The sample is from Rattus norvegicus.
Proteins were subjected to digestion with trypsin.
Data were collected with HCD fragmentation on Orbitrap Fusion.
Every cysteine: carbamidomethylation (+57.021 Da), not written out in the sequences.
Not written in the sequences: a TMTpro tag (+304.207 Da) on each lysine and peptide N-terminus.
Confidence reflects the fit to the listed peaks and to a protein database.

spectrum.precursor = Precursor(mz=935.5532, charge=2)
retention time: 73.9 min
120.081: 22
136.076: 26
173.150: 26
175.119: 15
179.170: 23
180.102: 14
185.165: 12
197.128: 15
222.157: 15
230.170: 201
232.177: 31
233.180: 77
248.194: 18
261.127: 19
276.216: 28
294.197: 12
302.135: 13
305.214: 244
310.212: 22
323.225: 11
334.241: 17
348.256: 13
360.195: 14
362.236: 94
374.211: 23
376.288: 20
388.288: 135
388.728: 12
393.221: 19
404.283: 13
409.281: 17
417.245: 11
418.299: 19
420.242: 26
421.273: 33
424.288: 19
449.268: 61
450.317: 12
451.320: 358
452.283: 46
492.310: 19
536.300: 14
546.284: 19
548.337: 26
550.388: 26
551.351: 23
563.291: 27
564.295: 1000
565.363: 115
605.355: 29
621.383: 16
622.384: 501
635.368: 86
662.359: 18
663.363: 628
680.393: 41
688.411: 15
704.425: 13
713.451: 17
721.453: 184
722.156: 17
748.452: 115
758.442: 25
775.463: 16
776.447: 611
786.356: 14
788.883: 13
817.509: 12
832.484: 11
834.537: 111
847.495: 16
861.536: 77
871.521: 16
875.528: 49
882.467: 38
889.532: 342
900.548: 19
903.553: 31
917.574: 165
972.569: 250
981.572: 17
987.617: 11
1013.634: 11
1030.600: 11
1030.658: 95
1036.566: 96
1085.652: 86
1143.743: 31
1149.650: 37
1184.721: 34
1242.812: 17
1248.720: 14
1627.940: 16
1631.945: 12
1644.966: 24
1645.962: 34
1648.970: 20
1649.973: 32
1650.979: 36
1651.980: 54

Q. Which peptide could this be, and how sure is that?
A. {"GSDVIIM[Oxidation]LVGNK": "99%"}

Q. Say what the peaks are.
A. int(IM[Oxidation]) at 261.127, int(SDV) at 302.135, cleaved tag at 305.214, a1 at 334.241, int(M[Oxidation]LV) at 360.195, b1 at 362.236, int(IIM[Oxidation]) at 374.211, a2 at 421.273, b2 at 449.268, y1 at 451.320, a3 at 536.300, b3-H2O at 546.284, y2-NH3 at 548.337, b3 at 564.295, y2 at 565.363, y3-NH3 at 605.355, y3 at 622.384, a4 at 635.368, b4 at 663.363, y4-NH3 at 704.425, y4 at 721.453, a5 at 748.452, b5-H2O at 758.442, b5 at 776.447, y5-NH3 at 817.509, y5 at 834.537, a6 at 861.536, b6-H2O at 871.521, b6 at 889.532, precursor-CH4SO^2+ at 903.553, y6-CH4SO at 917.574, b7-CH4SO at 972.569, y6 at 981.572, y7-CH4SO at 1030.658, b7 at 1036.566, b8-CH4SO at 1085.652, y8-CH4SO at 1143.743, b8 at 1149.650, b9-CH4SO at 1184.721, y9-CH4SO at 1242.812, b9 at 1248.720

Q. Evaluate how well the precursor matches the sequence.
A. The m/z calculates to 935.5518, so the error is +1.5 ppm.

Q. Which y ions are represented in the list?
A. y1, y2, y3, y4, y5 and y6.